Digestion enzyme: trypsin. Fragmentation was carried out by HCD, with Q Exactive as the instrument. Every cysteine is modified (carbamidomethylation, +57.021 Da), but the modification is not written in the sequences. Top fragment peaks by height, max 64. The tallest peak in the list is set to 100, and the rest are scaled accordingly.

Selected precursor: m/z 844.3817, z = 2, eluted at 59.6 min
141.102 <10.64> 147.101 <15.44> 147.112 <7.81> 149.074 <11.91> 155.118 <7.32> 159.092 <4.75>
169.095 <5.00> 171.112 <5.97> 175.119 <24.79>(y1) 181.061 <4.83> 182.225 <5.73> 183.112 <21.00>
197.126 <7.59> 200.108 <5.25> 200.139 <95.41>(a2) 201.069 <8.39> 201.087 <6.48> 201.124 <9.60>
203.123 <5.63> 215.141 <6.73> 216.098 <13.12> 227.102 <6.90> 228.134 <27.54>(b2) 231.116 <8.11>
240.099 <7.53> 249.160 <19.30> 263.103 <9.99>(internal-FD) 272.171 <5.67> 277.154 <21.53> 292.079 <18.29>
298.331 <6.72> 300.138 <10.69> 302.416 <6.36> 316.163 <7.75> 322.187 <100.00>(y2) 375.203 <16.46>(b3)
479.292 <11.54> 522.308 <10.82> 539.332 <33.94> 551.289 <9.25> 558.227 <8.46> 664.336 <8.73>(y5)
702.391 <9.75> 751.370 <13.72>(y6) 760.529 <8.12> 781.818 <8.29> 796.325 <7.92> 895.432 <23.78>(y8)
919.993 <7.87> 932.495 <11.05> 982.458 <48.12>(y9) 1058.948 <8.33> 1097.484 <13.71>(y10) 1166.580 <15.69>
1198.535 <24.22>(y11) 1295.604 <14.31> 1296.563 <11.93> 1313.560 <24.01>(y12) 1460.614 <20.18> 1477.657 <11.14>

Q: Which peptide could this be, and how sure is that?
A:
#1 NLFDTDSGSSNLDFR | 0.99

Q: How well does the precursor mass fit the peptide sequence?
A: Theoretical m/z = 844.3815, thus error = +0.2 ppm.

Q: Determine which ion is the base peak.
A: mz=322.187; ion=y2; description=the last 2 residues (FR), charge 1+

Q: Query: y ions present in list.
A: y1, y2, y5, y6, y8, y9, y10, y11 and y12.

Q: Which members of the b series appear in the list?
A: b2 and b3.